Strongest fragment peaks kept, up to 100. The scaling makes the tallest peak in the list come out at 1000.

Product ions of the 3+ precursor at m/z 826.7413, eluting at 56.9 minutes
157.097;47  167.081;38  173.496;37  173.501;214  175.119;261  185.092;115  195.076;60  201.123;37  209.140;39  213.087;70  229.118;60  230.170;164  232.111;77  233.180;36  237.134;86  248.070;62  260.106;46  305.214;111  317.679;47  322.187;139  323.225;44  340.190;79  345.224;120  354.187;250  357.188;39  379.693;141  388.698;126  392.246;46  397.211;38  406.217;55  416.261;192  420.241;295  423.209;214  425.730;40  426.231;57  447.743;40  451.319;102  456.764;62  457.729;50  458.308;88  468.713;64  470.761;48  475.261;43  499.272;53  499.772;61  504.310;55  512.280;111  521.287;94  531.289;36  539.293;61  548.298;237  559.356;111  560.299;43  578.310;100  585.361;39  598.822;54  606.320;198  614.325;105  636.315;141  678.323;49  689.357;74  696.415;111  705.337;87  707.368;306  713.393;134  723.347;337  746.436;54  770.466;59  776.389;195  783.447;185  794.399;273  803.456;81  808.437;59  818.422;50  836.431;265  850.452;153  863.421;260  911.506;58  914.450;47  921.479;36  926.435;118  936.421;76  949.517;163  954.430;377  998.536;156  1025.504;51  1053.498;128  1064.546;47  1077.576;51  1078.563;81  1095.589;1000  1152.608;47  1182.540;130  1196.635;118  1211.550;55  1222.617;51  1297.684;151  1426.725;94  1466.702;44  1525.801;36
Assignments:
* 723.347 = b4
* 836.431 = b5
* 175.119 = y1
* 416.261 = y3
* 949.517 = b6
* 850.452 = y7-64
* 636.315 = b3
* 713.393 = y6-64
* 305.214 = intact tag
* 614.325 = y5-64
* 521.287 = b2
* 705.337 = b4-18
* 1078.563 = b7
* 808.437 = a5
* 1222.617 = y11-64
* 818.422 = b5-18
* 457.729 = y7^2
* 678.323 = y5
* 1064.546 = y9-64
* 914.450 = y7
* 392.246 = b1
* 425.730 = y7-64^2
* 531.289 = y4
Call: [TMTpro]-SEDSILENGTDVHVM[Oxidation]DLQR (secure)
PTMs: a TMTpro tag on the N-terminus and oxidation on M15
Formula: C96[13C]7H169N27[15N]2O39S
Theoretical neutral mass: 2477.2029 Da
Matched intensity: 23%
Backbone bonds with an ion: 12 of 18
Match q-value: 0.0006
Protein: LRR binding FLII interacting protein 1 (Lrrfip1, A0A8I6A6Y5)
Position in protein: 563-581
Neutral mass: 2477.202 Da
Residues the ladder does not order: N8-V12, H13-V14, L17-Q18

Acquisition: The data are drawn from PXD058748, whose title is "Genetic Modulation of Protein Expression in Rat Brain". The sample was sourced from Rattus norvegicus. Sample details: material: whole brain. Protease for the digest: trypsin. For these measurements the instrument was Orbitrap Fusion and fragmentation was done by HCD.